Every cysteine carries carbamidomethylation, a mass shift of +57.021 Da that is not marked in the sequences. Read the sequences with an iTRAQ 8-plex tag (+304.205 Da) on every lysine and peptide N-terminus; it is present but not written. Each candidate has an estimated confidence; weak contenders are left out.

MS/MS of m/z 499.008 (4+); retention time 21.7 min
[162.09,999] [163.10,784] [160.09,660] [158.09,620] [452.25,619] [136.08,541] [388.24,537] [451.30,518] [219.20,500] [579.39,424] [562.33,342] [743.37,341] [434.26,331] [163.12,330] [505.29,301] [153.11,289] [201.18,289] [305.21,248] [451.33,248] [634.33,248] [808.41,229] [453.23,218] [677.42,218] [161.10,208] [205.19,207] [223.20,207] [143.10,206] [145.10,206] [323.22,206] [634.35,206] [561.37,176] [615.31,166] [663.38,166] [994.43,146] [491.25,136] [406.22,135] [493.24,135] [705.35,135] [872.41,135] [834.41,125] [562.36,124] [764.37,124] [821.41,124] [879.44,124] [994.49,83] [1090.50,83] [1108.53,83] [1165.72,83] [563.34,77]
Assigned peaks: Y immonium at 136.08, b1+ at 452.25, y2-H2O+ at 561.37, y2+ at 579.39, b2+ at 615.31, b3+ at 743.37, b4-CH4SO+ at 808.41, b4+ at 872.41, b7-CH4SO+ at 1108.53
Peptide call: M(+15.99)YQEADNEIQK (prob. 99%)
Observed mass: 1992.003 Da
Order not fixed by the main ion series: A5-I9, Q10-K11

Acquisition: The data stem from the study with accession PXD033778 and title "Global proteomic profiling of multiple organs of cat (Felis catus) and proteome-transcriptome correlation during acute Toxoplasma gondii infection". The biological source of the sample is Felis catus. Conditions of this sample: time: 7 days post-infection. Peptides were generated by digestion with trypsin. Spectra were acquired on TripleTOF 5600.